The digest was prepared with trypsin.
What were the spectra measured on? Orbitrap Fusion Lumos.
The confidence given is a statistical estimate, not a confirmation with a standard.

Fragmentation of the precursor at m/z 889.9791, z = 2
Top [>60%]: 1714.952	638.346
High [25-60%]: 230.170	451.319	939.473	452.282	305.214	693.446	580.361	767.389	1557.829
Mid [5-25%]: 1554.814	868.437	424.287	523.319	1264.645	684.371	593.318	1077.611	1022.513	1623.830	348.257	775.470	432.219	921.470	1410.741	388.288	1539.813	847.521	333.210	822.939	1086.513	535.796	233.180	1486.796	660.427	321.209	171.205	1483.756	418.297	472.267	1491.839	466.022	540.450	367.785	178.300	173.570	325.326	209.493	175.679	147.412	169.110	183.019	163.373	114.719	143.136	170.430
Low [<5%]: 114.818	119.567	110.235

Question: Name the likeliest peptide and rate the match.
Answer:
1) (tmtpro)-FADETAM(ox)LEK(tmtpro) (confident, 99%)

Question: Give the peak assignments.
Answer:
intact tag: 305.214
a1+: 424.287
y1+: 451.319
b1+: 452.282
b2+: 523.319
y2+: 580.361
b3+: 638.346
y3+: 693.446
b4+: 767.389
y5-CH4SO+: 847.521
b5+: 868.437
b6-H2O+: 921.470
b6+: 939.473
b7-CH4SO+: 1022.513
y7-CH4SO+: 1077.611
b7+: 1086.513

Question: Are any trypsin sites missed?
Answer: It has none.

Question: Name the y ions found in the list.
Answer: y1, y2 and y3.